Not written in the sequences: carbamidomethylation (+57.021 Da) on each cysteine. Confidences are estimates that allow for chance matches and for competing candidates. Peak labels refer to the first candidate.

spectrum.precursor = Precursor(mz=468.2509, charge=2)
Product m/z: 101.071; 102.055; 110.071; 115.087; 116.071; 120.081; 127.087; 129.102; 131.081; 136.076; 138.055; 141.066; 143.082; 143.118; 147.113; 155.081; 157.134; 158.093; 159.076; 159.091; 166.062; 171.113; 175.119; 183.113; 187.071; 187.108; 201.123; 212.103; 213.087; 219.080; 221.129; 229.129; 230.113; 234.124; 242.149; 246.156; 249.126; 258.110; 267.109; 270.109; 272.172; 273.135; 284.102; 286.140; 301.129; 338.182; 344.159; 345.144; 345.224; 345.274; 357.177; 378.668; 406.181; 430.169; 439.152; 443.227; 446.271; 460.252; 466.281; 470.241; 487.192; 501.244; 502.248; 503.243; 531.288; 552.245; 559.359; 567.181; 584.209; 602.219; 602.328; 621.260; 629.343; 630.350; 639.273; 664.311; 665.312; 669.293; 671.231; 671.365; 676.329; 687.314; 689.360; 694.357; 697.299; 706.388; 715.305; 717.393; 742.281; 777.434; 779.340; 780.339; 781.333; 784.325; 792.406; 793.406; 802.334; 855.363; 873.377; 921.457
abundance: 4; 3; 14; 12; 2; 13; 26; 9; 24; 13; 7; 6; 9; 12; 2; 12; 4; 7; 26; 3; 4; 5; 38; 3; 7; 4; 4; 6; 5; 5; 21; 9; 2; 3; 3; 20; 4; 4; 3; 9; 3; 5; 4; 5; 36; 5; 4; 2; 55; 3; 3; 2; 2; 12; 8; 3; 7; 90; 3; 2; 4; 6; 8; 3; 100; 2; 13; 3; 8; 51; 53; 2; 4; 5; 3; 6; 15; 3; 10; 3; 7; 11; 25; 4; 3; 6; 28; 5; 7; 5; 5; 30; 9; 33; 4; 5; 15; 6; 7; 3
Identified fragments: 175.119 y(1) +R | 446.271 y(4) +SAI | 559.359 y(5) +L | 706.388 y(6) +M[Oxidation] | 777.434 y(7) +A | 159.076 b(2) +AS | 230.113 b(3) +A | 158.093 y(1)-NH3 | 689.360 y(6)-NH3 | 141.066 b(2)-H2O | 212.103 b(3)-H2O | 131.081 a(2)
Top hit: ASAM[Oxidation]LSAIR
Estimated confidence: 85%
Alternative assignments: something unlisted, 15%
Mods: oxidation on M4
Chemical formula: C38H70N12O13S
Precursor error: -3.6 ppm
Residues the ladder does not order: A1-S2, S6-I8
Further peaks fit a co-eluting peptide: YHEGDISAADVAR, 3+, precursor 468.56. Ions: 246.156 y(2) | 301.129 b(2) | 345.224 y(3) | 430.169 b(3) | 460.252 y(4) | 487.192 b(4) | 531.288 y(5) | 602.219 b(5) | 602.328 y(6) | 715.305 b(6) | 802.334 b(7) | 873.377 b(8)

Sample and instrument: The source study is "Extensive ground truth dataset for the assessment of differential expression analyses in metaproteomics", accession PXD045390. Protease used: trypsin. Instrument = Orbitrap Exploris 480; fragmentation = HCD.